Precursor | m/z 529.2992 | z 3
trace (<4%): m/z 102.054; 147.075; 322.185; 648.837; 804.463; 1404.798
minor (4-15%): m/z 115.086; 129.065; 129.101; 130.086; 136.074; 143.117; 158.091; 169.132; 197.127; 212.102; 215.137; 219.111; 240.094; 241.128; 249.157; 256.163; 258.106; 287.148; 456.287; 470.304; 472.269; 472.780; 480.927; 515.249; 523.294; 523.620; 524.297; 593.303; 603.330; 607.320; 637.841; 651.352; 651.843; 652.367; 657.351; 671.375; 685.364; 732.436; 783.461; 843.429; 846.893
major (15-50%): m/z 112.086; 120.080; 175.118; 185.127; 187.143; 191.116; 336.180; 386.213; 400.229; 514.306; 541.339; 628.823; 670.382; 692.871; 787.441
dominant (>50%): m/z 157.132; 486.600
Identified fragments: 514.306 (y4), 400.229 (y6++), 185.127 (b2), 256.163 (b3), 787.441 (b7), 472.269 (b8++), 129.101 (y1-H2O), 130.086 (y1-NH3), 657.351 (y10-NH3++), 692.871 (y11-NH3++), 157.132 (a2), 523.294 (precursor-H2O+++), 523.620 (precursor-NH3+++), 102.054 (E immonium), 112.086 (R-NH3 immonium), 120.080 (F immonium)
Candidate sequences:
#1 ALAFRLDREPNRK (90%)
Modifications: none
Monoisotopic mass: 1584.8849 Da
Precursor error: -5.7 ppm
Bonds covered: 5 of 12
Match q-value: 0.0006
Protein match: Small ribosomal subunit protein uS4 (rpsD, Q9KXP5)
Protein positions: 175-187
Taxon: Streptomyces coelicolor
Order not fixed by the main ion series: A1-L2, F4-D7, P10-K13

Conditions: This sample is of Streptomyces coelicolor A3(2) origin. Recorded for this sample: strain: A3(2); material: 70S ribosome fraction; genotype: wild type; treatment: untreated. Peptides were generated by digestion with trypsin. Data were collected with HCD fragmentation on Q Exactive.